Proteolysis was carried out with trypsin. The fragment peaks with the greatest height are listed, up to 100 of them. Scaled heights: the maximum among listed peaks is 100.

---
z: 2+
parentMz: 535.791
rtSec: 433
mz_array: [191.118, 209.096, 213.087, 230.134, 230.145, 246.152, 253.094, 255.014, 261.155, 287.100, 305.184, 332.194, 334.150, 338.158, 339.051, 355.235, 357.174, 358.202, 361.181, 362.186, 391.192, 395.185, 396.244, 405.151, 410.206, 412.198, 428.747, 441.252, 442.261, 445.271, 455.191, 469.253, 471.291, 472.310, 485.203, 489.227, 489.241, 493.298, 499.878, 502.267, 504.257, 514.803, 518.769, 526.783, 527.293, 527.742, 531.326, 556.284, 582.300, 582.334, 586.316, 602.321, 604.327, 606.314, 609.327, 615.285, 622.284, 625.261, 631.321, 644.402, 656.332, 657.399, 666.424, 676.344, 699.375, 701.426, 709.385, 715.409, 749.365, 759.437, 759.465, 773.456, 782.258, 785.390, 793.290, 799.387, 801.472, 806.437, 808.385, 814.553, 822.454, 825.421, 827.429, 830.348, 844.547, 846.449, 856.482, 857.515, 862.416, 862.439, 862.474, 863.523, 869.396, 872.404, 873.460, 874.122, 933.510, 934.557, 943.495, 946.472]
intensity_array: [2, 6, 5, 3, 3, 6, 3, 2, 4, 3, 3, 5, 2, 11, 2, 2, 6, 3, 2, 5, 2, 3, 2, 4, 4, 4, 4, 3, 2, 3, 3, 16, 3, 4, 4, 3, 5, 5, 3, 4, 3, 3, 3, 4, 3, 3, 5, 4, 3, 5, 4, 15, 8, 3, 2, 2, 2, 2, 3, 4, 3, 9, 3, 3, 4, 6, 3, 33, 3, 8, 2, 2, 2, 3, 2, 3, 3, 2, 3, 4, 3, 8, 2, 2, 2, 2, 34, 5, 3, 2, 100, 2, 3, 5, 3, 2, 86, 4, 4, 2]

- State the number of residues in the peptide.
  A total of 9 residues.

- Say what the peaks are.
  y2 +AR 246.15 | y3 +D 361.18 | y4 +Q 489.24 | y5 +L 602.32 | y6 +I 715.41 | y6²⁺ 358.20 | y7 +F 862.47 | y8 +A 933.51 | b4 469.25 | b5 +L 582.33 | b7 +QD 825.42 | b3-H2O 338.16 | b7-NH3 808.39 | precursor-H2O²⁺ 526.78 | internal AFI 332.19 | internal ILQ 355.24 | internal LQD 357.17

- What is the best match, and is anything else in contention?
  HAFILQDAR
Match confidence: almost certain
Alternative assignments: none in contention

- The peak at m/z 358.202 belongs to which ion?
  m/z 358.202 represents y6²⁺, namely the last 6 residues (ILQDAR), charge 2+.